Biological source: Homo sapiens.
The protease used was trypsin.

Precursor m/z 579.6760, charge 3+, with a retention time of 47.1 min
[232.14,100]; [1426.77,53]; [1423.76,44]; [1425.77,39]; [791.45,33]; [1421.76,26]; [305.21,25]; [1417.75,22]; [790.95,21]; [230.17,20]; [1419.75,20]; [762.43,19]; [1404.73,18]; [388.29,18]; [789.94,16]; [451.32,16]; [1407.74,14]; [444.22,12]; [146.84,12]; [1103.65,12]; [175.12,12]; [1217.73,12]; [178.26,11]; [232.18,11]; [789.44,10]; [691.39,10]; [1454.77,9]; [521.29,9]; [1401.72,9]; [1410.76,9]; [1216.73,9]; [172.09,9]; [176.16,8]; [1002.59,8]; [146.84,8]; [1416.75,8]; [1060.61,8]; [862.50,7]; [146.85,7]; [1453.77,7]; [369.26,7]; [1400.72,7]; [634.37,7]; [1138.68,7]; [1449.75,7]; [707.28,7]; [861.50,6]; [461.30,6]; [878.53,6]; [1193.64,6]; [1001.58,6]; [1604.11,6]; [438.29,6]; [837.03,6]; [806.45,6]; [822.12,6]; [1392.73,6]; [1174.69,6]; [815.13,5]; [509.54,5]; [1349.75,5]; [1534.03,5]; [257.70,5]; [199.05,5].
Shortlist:
* [TMTpro]-SELGAVK[TMTpro]PDGR, 99%
Precursor error: -0.9 ppm; Share of listed intensity explained: 28%; Neutral mass: 1736.006 Da
Annotation: 175.12 is y1 | 232.14 is y2 | 305.21 is cleaved tag | 444.22 is y4 | 521.29 is b2 | 634.37 is b3 | 691.39 is b4 | 762.43 is b5 | 861.50 is b6 | 862.50 is b6 iso1 | 1103.65 is y8 | 1216.73 is y9 | 1217.73 is y9 iso1